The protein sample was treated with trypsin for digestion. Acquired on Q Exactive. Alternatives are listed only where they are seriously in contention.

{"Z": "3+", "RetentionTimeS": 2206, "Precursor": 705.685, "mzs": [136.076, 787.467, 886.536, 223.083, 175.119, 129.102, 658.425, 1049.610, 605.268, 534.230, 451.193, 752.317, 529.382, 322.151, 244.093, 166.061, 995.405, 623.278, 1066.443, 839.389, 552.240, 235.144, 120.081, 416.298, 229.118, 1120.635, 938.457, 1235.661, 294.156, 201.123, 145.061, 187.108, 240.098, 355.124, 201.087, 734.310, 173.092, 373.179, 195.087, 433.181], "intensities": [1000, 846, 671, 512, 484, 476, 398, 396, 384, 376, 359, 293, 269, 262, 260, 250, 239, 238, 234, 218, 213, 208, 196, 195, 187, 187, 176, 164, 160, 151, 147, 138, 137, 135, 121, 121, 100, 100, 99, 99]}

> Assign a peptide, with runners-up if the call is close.
[Formyl]-HGVETAEQDAYVEEIIKR
How sure: probable
Could also be: none found

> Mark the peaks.
- 136.076: imm. Y
- 166.061: b1
- 173.092: internal-TA
- 175.119: y1
- 195.087: a2
- 201.087: internal-AE
- 201.123: internal-VE-28
- 223.083: b2
- 229.118: internal-VE
- 244.093: internal-QD
- 294.156: a3
- 322.151: b3
- 416.298: y3
- 433.181: b4-18
- 451.193: b4
- 529.382: y4
- 534.230: b5-18
- 552.240: b5
- 605.268: b6-18
- 623.278: b6
- 658.425: y5
- 734.310: b7-18
- 752.317: b7
- 787.467: y6
- 886.536: y7
- 995.405: b9
- 1066.443: b10
- 1120.635: y9
- 1235.661: y10

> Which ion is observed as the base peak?
mz=136.076; ion=imm. Y; description=the immonium ion of tyrosine

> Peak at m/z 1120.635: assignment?
m/z 1120.635 is due to y9, that is, the last 9 residues (AYVEEIIKR), charge 1+.